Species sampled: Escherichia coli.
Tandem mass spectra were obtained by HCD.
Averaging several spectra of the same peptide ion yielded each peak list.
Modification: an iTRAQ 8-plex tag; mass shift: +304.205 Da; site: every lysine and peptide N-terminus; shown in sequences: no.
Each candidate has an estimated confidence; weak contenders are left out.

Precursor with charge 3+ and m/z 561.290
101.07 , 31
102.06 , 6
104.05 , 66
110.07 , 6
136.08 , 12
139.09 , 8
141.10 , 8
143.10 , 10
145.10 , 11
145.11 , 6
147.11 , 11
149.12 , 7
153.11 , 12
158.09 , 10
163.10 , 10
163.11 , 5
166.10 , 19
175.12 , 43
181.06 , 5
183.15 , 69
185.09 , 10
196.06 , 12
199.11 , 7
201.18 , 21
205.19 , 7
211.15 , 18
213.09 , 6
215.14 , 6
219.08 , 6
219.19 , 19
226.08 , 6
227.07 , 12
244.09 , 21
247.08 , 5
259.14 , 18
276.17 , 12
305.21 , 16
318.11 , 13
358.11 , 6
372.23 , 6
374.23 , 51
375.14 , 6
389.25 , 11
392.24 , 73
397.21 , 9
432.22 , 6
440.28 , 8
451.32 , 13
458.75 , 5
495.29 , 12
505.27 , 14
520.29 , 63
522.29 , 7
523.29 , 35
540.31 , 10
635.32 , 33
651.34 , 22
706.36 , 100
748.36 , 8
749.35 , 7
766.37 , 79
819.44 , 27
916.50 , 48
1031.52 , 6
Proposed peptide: SMQDPIADMLTR
Confidence: 0.99
Modifications: only the fixed ones
Formula: C63[13C]7H120N19[15N]O23S2
Calculated monoisotopic mass: 1680.8482 Da
Intensity explained: 74%
Backbone bonds with an ion: 11 of 11
Organism: Escherichia coli
Residues the ladder does not order: none
Peak labels:
m/z 706.36: y6
m/z 766.37: b4
m/z 392.24: b1
m/z 183.15: int(PI-CO)
m/z 104.05: immonium M
m/z 520.29: y4
m/z 916.50: y8
m/z 175.12: y1
m/z 523.29: b2
m/z 635.32: y5
m/z 101.07: immonium Q
m/z 819.44: y7
m/z 651.34: b3
m/z 244.09: int(QD)
m/z 259.14: y2-NH3
m/z 211.15: int(PI)
m/z 305.21: intact tag
m/z 505.27: b2-H2O
m/z 318.11: int(ADM)
m/z 495.29: a2
m/z 276.17: y2
m/z 389.25: y3
m/z 158.09: y1-NH3
m/z 185.09: int(DP-CO)
m/z 397.21: int(DPIA)
m/z 748.36: b4-H2O
m/z 749.35: b4-NH3
m/z 215.14: int(LT)
m/z 372.23: y3-NH3
m/z 1031.52: y9
m/z 219.08: int(DM-CO)
m/z 375.14: int(MQD)
m/z 213.09: int(DP)
m/z 458.75: y8++
m/z 247.08: int(DM)